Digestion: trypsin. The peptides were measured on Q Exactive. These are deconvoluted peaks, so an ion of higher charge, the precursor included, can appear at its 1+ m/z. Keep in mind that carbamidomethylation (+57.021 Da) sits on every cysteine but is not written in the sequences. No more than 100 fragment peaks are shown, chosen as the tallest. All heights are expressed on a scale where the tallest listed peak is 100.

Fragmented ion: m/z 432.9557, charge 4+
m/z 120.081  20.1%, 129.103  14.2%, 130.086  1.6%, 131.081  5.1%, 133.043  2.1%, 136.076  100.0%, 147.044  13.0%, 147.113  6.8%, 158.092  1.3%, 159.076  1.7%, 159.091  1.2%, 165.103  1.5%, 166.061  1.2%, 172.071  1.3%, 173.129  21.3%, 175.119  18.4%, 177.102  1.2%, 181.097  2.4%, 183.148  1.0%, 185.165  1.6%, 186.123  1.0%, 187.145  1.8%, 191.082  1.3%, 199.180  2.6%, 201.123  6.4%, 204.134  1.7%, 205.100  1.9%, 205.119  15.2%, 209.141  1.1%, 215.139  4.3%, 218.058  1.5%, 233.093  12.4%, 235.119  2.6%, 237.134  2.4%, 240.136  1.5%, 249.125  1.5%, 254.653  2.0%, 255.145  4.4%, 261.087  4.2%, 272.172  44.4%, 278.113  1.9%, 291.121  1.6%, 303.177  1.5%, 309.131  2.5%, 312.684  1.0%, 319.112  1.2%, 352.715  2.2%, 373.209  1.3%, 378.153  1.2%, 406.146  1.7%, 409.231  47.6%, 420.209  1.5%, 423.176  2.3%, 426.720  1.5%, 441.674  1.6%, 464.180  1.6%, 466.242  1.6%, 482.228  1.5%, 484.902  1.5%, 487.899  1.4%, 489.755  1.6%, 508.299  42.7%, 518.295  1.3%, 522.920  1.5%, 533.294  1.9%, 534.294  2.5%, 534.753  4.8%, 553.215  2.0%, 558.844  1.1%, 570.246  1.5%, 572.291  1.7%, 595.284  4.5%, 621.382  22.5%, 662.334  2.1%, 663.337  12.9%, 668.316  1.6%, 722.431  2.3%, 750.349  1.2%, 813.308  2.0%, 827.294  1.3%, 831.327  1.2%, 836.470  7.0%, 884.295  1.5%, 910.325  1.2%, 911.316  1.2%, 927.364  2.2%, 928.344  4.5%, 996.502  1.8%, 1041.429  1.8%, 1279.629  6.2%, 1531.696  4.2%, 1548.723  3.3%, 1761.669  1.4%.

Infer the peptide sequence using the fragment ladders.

Converting the precursor at m/z 432.9557 (4+) to neutral mass gives 1727.794 Da.

Reading from the C-terminal end, the y series starts at water plus a proton (19.018):
y1 175.119: +156.101 = R
y2 272.172: +97.053 = P
y3 409.231: +137.059 = H
y4 508.299: +99.068 = V
y5 621.382: +113.083 = L/I
y6 722.431: +101.049 = T
y 836.470: +114.039 = a gap consistent with N, or G + G
y 996.502: +160.032 = C(+57.02)
MH+ minus the last y ion: 732.30 = a gap, left open

Combined: <gap 732.30>C<gap 114.039>TLVHPR. These steps give only the mass of each gap. L stands for leucine or isoleucine, which have the same mass.

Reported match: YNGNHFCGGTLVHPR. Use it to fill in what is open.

YNGNHF weighs 732.298, for the gap of 732.30.
GG weighs 114.043, for the gap of 114.039.
The peptide's calculated mass is 1727.795 Da.

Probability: 0.99
Fragment ions: [(120.081, "imm F"), (131.081, "int(GT-CO)"), (133.043, "imm C(cam)"), (136.076, "imm Y"), (158.092, "y_1-NH3"), (159.076, "int(GT)"), (172.071, "int(NG)"), (175.119, "y_1"), (187.145, "int(TL-CO)"), (205.119, "y_3^2"), (209.141, "int(VH-CO)"), (215.139, "int(TL)"), (218.058, "int(CG)"), (235.119, "int(HP)"), (237.134, "int(VH)"), (254.653, "y_4^2"), (255.145, "y_2-NH3"), (261.087, "b_2-NH3"), (272.172, "y_2"), (278.113, "b_2"), (309.131, "int(GNH)"), (352.715, "y_6-H2O^2"), (409.231, "y_3"), (423.176, "int(NGNH)"), (489.755, "y_9-H2O^2"), (508.299, "y_4"), (572.291, "y_10^2"), (621.382, "y_5"), (722.431, "y_6"), (836.470, "y_8"), (996.502, "y_9"), (1548.723, "y_14-NH3")]